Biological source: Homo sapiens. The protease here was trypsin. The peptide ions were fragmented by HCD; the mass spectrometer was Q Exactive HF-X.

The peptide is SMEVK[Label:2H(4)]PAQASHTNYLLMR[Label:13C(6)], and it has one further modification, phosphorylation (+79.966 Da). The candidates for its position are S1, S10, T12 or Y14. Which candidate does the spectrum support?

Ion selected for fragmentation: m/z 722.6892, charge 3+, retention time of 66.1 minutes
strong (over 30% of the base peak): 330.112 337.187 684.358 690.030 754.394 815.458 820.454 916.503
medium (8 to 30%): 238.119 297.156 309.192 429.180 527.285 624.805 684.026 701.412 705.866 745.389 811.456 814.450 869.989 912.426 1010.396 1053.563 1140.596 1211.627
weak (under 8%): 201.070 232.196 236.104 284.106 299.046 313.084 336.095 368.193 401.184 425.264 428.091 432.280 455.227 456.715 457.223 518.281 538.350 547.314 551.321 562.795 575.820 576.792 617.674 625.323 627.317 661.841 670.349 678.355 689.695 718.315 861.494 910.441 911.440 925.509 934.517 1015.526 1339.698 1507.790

S1 carries the modification: S[Phospho]MEVK[Label:2H(4)]PAQASHTNYLLMR[Label:13C(6)]. Take y13++ at 754.394, y14++ at 820.454 and y15++ at 869.989: this evidence fits S1 and not S10. A fit to y13++ at 754.394, y14++ at 820.454 and y7 at 916.503 is obtained with S1 and not with T12. Putting the modification on S1 matches y13++ at 754.394, y14++ at 820.454 and y7 at 916.503; putting it on Y14 does not.

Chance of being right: 99%
Peak labels: 201.07 [b2-H3PO4] | 232.20 [int(VK[Label:2H(4)])] | 297.16 [int(PAQ)] | 299.05 [b2] | 330.11 [b3-H3PO4] | 368.19 [int(PAQA)] | 425.26 [y3] | 428.09 [b3] | 429.18 [b4-H3PO4] | 455.23 [int(PAQAS)] | 518.28 [y8-H2O++] | 527.29 [y8++] | 538.35 [y4] | 576.79 [b11-H3PO4++] | 627.32 [b12-H3PO4++] | 661.84 [y11-NH3++] | 670.35 [y11++] | 690.03 [p-H3PO4+++] | 701.41 [y5] | 705.87 [y12++] | 745.39 [y13-H2O++] | 754.39 [y13++] | 811.46 [y14-H2O++] | 815.46 [y6] | 820.45 [y14++] | 869.99 [y15++] | 916.50 [y7] | 925.51 [y16-H2O++] | 934.52 [y16++] | 1015.53 [b10-H3PO4] | 1053.56 [y8] | 1140.60 [y9] | 1211.63 [y10] | 1339.70 [y11] | 1507.79 [y13]